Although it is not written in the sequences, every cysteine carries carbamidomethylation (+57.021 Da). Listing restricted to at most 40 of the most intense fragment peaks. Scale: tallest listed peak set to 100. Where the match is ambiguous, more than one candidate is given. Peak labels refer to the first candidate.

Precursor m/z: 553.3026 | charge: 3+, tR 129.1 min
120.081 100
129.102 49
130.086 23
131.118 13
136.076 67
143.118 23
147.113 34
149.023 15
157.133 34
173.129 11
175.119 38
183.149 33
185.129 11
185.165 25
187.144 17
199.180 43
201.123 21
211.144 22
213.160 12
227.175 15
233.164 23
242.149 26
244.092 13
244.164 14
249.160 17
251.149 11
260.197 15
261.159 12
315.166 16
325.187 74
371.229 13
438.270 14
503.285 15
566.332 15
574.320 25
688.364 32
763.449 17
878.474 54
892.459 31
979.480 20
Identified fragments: 147.113 -> y1 +K, 260.197 -> y2 +L, 503.285 -> y4 +DQ, 574.320 -> y5 +A, 688.364 -> y6 +N, 892.459 -> y8 +GF, 979.480 -> y9 +S, 242.149 -> b2 +IQ, 566.332 -> b5 +PLN, 129.102 -> y1-H2O, 130.086 -> y1-NH3, 371.229 -> y3-NH3, 315.166 -> int(NIS), 325.187 -> int(PLN), 438.270 -> int(PLNI), 120.081 -> imm. F
Peptide matches:
- IQPLNISGFNADQLK, probability 0.99
Chemical formula: C74H120N20O23
Calculated mass: 1656.8835 Da
Error: +1.5 ppm
Backbone bonds with an ion: 9 of 14
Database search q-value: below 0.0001

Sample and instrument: Source organism: Schistosoma mansoni. The peptides result from digestion with trypsin.